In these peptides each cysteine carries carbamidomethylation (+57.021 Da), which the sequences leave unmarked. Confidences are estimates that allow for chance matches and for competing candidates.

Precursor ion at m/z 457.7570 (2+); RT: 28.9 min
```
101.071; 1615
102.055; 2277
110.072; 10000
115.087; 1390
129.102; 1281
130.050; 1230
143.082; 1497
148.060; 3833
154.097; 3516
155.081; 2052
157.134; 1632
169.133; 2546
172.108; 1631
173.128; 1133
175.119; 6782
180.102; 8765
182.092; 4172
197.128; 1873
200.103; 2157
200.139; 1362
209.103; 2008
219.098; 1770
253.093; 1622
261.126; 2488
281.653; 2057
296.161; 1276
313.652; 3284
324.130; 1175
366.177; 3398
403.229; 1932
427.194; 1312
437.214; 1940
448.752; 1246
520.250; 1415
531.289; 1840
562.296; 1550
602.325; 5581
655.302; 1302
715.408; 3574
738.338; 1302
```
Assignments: 175.119 [y_1] | 403.229 [y_3] | 531.289 [y_4] | 602.325 [y_5] | 715.408 [y_6] | 200.103 [b_2] | 182.092 [b_2-18] | 296.161 [b_3-17] | 101.071 [a_1] | 172.108 [a_2] | 448.752 [precursor-18^2+]
Shortlist:
1. QAIAQLDR (confidence 99%)
Modified residues: none
Calculated mass: 913.4981 Da
Mass error: +1.4 ppm
Cleavages seen: 5 of 7
Observed mass: 913.499 Da

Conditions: Source organism: Synechococcus elongatus PCC 7942 = FACHB-805. Recorded for this sample: strain: PCC 7942; material: isolated thylakoid membranes; genotype: wild type; medium: BG11; treatment: growth light (40 µmol photons m-2 s-1); time: 14 days. Cleaved with trypsin. For these measurements the instrument was Q Exactive.